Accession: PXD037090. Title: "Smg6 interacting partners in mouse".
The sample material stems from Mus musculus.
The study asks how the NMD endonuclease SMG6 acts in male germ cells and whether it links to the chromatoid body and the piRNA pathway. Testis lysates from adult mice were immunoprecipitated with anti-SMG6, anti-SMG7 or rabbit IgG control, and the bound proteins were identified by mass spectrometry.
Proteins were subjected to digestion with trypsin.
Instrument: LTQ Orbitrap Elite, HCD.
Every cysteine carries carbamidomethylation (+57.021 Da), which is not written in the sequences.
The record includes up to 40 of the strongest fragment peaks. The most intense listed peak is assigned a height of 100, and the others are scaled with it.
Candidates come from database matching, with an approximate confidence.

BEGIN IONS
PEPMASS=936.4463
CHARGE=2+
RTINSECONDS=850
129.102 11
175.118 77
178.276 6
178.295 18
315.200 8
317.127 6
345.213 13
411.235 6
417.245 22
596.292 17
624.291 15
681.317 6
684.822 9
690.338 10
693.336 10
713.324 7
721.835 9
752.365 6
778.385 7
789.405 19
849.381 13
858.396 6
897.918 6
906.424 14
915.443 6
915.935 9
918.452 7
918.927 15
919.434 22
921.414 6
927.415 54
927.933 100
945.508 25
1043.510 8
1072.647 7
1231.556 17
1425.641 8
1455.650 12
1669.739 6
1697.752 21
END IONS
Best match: MGAGLGHGMDRVGSEIER, 99%
Modified residues: none
Chemical formula: C75H126N26O26S2
Theoretical neutral mass: 1870.8778 Da
Matched intensity: 64%
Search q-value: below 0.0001
Protein match: Heterogeneous nuclear ribonucleoprotein M (Hnrnpm, Q9D0E1)
Organism: Mus musculus
Order not shown by the fragments: M1-G4, M9-D10, G13-E15, I16-E17
Identified fragments: 927.933 (precursor-NH3++); 175.118 (y1); 945.508 (y8); 417.245 (y3); 1697.752 (b17); 789.405 (y7); 596.292 (y10++); 1231.556 (y11-NH3); 624.291 (b7); 849.381 (b17++); 1455.650 (b15); 693.336 (y12++); 690.338 (y6); 721.835 (y13++); 684.822 (y12-NH3++); 1425.641 (y13-NH3); 1043.510 (y9-NH3); 778.385 (y14++); 713.324 (y13-NH3++); 317.127 (b4); 681.317 (b8)